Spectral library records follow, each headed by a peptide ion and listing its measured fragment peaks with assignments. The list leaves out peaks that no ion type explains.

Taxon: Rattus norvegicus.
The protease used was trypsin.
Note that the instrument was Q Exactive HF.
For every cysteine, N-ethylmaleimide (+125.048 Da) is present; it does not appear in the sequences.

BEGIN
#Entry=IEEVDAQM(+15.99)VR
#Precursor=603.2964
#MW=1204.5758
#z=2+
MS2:
86.097, 1000 "Imm-L/I"
102.055, 125 "Imm-E"
175.119, 270 "y1"
215.139, 861 "a2"
241.081, 62 "int(EE-H2O)"
243.133, 849 "b2"
259.092, 146 "int(EE)"
274.187, 49 "y2"
372.176, 303 "b3"
421.225, 77 "y3"
471.250, 54 "b4"
485.284, 63 "y4-CH4SO"
549.279, 121 "y4"
556.320, 227 "y5-CH4SO"
620.318, 229 "y5"
671.345, 379 "y6-CH4SO"
735.343, 431 "y6"
770.416, 220 "y7-CH4SO"
834.411, 164 "y7"
899.457, 410 "y8-CH4SO"
963.455, 288 "y8"
1028.503, 114 "y9-CH4SO"
1092.499, 78 "y9"
END
How sure: high, 99%

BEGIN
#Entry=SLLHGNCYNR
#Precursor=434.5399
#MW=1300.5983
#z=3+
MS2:
110.071, 403 "Imm-H"
112.087, 39 "Imm-R-NH3"
136.075, 176 "Imm-Y"
158.092, 39 "y1-NH3"
173.128, 1000 "a2"
175.118, 200 "y1"
195.087, 57 "int(HG)"
201.123, 108 "b2"
223.155, 110 "int(LH-CO)"
251.149, 282 "int(LH)"
272.135, 104 "y2-NH3"
289.161, 239 "y2"
452.225, 139 "y3"
486.193, 76 "y7-NH3++"
494.705, 411 "y7++"
551.245, 34 "y8++"
680.283, 59 "y4"
794.323, 61 "y5"
834.317, 82 "y6-NH3"
851.344, 461 "y6"
END
How sure: high, 99%